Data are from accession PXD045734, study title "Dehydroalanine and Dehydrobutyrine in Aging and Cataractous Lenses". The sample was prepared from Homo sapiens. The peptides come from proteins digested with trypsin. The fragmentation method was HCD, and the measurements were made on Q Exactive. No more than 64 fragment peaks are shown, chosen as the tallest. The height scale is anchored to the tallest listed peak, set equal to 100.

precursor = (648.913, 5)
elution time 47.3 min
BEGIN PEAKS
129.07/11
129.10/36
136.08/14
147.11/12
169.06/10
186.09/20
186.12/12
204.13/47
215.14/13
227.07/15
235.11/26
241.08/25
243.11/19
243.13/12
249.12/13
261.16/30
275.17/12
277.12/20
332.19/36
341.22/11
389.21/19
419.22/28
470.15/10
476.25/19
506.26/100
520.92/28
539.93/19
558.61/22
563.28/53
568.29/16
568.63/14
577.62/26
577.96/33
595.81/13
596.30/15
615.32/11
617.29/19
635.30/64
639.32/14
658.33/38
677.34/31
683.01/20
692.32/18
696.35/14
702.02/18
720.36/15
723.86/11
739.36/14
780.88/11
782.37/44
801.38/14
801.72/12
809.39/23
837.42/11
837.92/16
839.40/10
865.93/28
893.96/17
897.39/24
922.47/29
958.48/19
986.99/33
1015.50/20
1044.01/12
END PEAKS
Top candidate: M(ox)RLEKEIETYHNLLEGGQE(cam)DFESSGAGK
ID confidence: 20%
Close rivals: M(ox)RLEKEIETYHNLLE(cam)GGQEDFESSGAGK - 15%; M(ox)RLEKEIETYH(cam)NLLEGGQEDFESSGAGK - 10%; M(ox)RLEK(cam)EIETYHNLLEGGQEDFESSGAGK - 5%; none of these - 50%
Same sequence; the site is what is uncertain.
Observed mass: 3239.529 Da
Explained peaks under the best match: 506.26 [y6], 635.30 [y7], 204.13 [y2], 782.37 [y8], 658.33 [b16+++], 332.19 [y4], 129.10 [y1-H2O], 986.99 [b16++], 677.34 [b17+++], 419.22 [y5], 520.92 [b12+++], 897.39 [y9], 558.61 [b13+++], 277.12 [FE internal], 1015.50 [b17++], 186.09 [GQ internal], 958.48 [b15++], 243.11 [GGQ internal], 617.29 [y7-H2O], 893.96 [b14++], 837.92 [b13++ 13C], 596.30 [b14+++], 136.08 [immonium Y], 639.32 [b15+++], 249.12 [FE-CO internal], 215.14 [LE-CO internal], 147.11 [y1], 243.13 [LE internal], 275.17 [y3], 186.12 [y2-H2O], 780.88 [b12++], 723.86 [b11++], 341.22 [NLL internal], 837.42 [b13++], 129.07 [GA internal]